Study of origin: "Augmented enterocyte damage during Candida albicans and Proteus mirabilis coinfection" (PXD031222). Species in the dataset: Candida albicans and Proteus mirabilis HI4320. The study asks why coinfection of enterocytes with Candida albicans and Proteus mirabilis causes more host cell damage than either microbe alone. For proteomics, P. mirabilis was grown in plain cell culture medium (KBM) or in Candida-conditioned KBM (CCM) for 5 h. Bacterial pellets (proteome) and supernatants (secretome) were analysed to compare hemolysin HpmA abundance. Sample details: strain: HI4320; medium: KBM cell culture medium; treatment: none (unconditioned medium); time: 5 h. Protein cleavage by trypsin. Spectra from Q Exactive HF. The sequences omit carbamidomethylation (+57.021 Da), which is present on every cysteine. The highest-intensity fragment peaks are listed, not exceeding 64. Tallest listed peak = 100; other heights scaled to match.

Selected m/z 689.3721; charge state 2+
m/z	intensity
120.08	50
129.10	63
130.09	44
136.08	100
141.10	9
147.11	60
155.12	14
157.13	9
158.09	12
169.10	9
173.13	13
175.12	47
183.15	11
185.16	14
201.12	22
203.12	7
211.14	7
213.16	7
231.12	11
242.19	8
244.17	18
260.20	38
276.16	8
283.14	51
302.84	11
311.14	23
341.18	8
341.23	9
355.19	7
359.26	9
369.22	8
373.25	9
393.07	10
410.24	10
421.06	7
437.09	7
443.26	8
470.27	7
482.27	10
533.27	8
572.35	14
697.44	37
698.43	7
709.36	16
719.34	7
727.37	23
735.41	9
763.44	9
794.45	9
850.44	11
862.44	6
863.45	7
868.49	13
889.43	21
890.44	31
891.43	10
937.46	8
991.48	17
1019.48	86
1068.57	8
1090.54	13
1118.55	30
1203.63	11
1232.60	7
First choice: [Delta:H(2)C(2)]-RAVEGTSYEVLK
Confidence: 70%
Measured neutral mass: 1376.730 Da
Matched peaks:
120.08	50	?
129.10	63	y1-H2O
130.09	44	y1-NH3
136.08	100	Imm-Y
141.10	9	?
147.11	60	y1
155.12	14	?
157.13	9	?
158.09	12	?
169.10	9	?
173.13	13	?
175.12	47	?
183.15	11	?
185.16	14	?
201.12	22	?
203.12	7	?
211.14	7	?
213.16	7	?
231.12	11	?
242.19	8	y2-H2O
244.17	18	?
260.20	38	y2
276.16	8	?
283.14	51	?
302.84	11	?
311.14	23	?
341.18	8	?
341.23	9	?
355.19	7	?
359.26	9	y3
369.22	8	?
373.25	9	?
393.07	10	?
410.24	10	?
421.06	7	?
437.09	7	?
443.26	8	?
470.27	7	?
482.27	10	b4
533.27	8	?
572.35	14	?
697.44	37	?
698.43	7	?
709.36	16	b7-H2O
719.34	7	?
727.37	23	b7
735.41	9	?
763.44	9	?
794.45	9	?
850.44	11	?
862.44	6	a8
863.45	7	?
868.49	13	?
889.43	21	?
890.44	31	b8
891.43	10	?
937.46	8	?
991.48	17	a9
1019.48	86	b9
1068.57	8	?
1090.54	13	?
1118.55	30	b10
1203.63	11	?
1232.60	7	?